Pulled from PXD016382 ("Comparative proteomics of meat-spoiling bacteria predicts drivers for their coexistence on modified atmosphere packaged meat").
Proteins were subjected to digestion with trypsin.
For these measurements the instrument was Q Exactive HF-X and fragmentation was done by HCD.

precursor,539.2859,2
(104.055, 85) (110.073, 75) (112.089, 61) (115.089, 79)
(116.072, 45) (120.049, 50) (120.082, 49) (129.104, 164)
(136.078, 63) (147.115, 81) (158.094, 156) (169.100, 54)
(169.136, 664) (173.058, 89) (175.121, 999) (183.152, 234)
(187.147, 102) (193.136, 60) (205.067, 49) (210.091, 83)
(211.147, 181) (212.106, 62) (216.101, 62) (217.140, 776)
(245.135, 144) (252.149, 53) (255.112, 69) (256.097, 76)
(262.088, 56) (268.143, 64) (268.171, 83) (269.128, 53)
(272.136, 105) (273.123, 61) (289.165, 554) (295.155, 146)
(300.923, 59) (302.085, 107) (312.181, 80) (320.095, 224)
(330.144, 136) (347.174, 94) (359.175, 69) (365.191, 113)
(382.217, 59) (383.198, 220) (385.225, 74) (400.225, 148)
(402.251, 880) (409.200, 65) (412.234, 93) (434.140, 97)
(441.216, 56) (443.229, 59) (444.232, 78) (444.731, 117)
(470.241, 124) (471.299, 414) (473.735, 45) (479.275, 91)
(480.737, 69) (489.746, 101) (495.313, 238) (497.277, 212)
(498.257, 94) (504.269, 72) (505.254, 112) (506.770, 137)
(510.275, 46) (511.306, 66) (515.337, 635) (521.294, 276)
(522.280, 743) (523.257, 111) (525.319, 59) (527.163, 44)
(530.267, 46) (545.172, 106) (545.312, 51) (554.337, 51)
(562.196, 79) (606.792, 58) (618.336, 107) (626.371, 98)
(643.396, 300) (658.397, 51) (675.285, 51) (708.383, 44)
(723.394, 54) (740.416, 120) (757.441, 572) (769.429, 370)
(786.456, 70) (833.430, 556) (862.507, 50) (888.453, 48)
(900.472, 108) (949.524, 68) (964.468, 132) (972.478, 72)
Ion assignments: 104.055 is immonium M | 129.104 is y(1)-H2O | 147.115 is y(1) | 217.140 is a(2) | 245.135 is b(2) | 365.191 is y(6)-NH3 2+ | 471.299 is y(4) | 473.735 is y(8)-H2O 2+ | 554.337 is y(5)-CH4SO | 618.336 is y(5) | 769.429 is y(7)-CH4SO | 833.430 is y(7) | 900.472 is y(8)-CH4SO | 964.468 is y(8)
First choice: IMSQM(ox)PNLK - 0.90
Modifications: oxidation on M5
Molecular formula: C45H80N12O14S2
Calculated monoisotopic mass: 1076.5358 Da
Share of listed intensity explained: 20%
Cleavages seen: 5 of 8
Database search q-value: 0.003
Protein match: Phosphoglycerate dehydrogenase (C122C_0947, A0A9Q3SYZ3)
Organism: Leuconostoc gasicomitatum
Precursor neutral mass: 1076.557 Da
Order taken from the database: S3-Q4, P6-L8
Further peaks fit a co-eluting peptide: DGM(ox)NQILNR (2+, m/z 538.77): 173.058 is b(2) | 175.121 is y(1) | 289.165 is y(2) | 320.095 is b(3) | 402.251 is y(3) | 434.140 is b(4) | 515.337 is y(4) | 562.196 is b(5) | 643.396 is y(5) | 675.285 is b(6) | 757.441 is y(6)